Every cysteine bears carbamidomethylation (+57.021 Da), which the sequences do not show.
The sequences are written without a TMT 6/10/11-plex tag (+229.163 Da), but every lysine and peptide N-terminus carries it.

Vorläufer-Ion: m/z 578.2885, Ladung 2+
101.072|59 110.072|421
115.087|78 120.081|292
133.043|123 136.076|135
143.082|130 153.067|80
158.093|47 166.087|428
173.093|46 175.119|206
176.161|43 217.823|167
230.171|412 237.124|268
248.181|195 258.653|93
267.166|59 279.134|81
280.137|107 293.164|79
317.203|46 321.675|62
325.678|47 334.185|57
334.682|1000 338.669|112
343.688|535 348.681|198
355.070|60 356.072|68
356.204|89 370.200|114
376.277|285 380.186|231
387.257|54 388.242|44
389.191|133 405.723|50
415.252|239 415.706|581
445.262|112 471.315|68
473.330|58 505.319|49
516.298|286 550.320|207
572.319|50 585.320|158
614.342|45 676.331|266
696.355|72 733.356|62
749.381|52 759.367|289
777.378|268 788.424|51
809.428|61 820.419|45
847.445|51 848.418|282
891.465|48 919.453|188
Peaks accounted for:
| m/z | ion |
|---|---|
| 166.087 | y(1) |
| 237.124 | y(2) |
| 317.203 | b(1) |
| 388.242 | b(2) |
| 445.262 | b(3) |
| 516.298 | b(4) |
| 676.331 | b(5) |
| 777.378 | b(6) |
| 848.418 | b(7) |
| 919.453 | b(8) |
| 759.367 | b(6)-H2O |
| 749.381 | a(6) |
| 820.419 | a(7) |
| 120.081 | imm F |
| 133.043 | imm C(cam) |
| 230.171 | tag ion |
Possible identities:
- SAGACTAAAF: very high
Molecular formula: C46[13C]4H79N12[15N]O16S | Monoisotopic mass: 1154.5593 Da | Mass error: +2.7 ppm | Matched intensity: 33% | Bond coverage: 9 of 9 | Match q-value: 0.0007 | Source protein: Cytosol aminopeptidase (Lap3, Q68FS4) | Taxon: Rattus norvegicus | Neutral mass: 1154.562 Da

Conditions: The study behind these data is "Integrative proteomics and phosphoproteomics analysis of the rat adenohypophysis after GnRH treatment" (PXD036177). Sample origin: Rattus norvegicus. Experimental condition: material: adenohypophysis; multiplexed conditions: negative control and GnRH (gonadorelin) treated. Protein cleavage by trypsin. Tandem mass spectra were obtained on Q Exactive HF by means of HCD fragmentation.